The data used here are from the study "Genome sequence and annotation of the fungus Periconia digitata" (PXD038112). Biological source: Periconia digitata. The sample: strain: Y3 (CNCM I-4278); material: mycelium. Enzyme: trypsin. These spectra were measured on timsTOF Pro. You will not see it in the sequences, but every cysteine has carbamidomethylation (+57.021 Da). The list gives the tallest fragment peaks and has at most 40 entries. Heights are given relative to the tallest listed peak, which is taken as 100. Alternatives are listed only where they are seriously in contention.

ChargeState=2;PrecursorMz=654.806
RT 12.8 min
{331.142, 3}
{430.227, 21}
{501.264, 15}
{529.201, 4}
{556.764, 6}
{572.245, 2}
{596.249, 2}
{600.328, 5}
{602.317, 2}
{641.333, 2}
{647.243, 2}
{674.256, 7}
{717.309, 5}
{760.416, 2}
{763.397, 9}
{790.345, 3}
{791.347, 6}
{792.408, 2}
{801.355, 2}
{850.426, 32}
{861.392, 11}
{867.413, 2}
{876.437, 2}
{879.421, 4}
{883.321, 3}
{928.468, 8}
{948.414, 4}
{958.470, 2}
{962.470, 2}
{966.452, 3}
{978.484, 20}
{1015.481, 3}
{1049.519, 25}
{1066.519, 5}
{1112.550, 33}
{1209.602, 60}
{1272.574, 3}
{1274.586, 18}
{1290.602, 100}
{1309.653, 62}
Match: QMAQSYVAPGEK (prob. 99%)
PTMs: none
Theoretical neutral mass: 1307.6180 Da
Explained intensity: 29%
Bond coverage: 7 of 11
From protein: Tricarboxylate transport protein (PDIGIT_LOCUS12126, A0A9W4XP01)
Position in protein: 166-177
Order not fixed by the main ion series: Q1-M2, P9-K12
Peak assignments: 331.142 (b(3)), 430.227 (y(4)), 501.264 (y(5)), 529.201 (b(5)-NH3), 600.328 (y(6)), 763.397 (y(7)), 790.345 (b(7)-H2O), 850.426 (y(8)), 861.392 (b(8)-H2O), 978.484 (y(9)), 1049.519 (y(10))